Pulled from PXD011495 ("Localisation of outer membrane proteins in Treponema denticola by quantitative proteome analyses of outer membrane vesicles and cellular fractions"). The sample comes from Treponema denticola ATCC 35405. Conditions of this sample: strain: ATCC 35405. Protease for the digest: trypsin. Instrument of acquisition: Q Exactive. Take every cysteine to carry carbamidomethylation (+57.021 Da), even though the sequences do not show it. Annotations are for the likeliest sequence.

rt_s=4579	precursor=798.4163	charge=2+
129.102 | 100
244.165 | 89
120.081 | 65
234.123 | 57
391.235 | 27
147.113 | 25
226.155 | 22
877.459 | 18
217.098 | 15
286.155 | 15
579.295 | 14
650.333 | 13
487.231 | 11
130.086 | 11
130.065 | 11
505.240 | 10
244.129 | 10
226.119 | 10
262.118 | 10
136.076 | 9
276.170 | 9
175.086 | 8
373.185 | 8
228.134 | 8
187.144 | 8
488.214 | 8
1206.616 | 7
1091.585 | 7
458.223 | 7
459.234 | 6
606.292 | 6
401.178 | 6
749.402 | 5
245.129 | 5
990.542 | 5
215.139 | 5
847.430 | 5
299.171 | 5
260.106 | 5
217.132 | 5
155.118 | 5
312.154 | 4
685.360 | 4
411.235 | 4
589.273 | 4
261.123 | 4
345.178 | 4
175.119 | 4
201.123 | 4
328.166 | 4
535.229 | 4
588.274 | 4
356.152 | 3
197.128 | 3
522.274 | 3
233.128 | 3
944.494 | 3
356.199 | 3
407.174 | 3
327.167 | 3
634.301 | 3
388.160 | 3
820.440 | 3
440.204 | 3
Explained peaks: 147.11 = y1, 244.17 = y2, 391.24 = y3, 522.27 = y4, 579.30 = y5, 650.33 = y6, 749.40 = y7, 820.44 = y8, 877.46 = y9, 990.54 = y10, 1091.59 = y11, 1206.62 = y12, 262.12 = b2, 505.24 = b4, 606.29 = b5, 847.43 = b8, 129.10 = y1-H2O, 130.09 = y1-NH3, 226.16 = y2-H2O, 373.19 = b3-NH3, 487.23 = b4-H2O, 488.21 = b4-NH3, 588.27 = b5-H2O, 234.12 = a2, 187.14 = TI-CO internal, 197.13 = TI-H2O internal, 215.14 = TI internal, 217.13 = FP-CO internal, 228.13 = GAV internal, 244.13 = KD internal, 245.13 = FP internal, 260.11 = AGM internal, 276.17 = FK internal, 299.17 = GAVA internal, 327.17 = KDT-H2O internal, 345.18 = KDT internal, 407.17 = AGMF internal, 120.08 = Imm-F
Putative peptide: NFKDTIGAVAGMFPK
Conf.: 99%
PTMs: none
Molecular formula: C73H114N18O20S
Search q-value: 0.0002
Protein: Hemin-binding protein B (hbpB, Q73L11)
Residues: 207-221
Taxon: Treponema denticola
Residues whose order the peaks leave open: N1-F2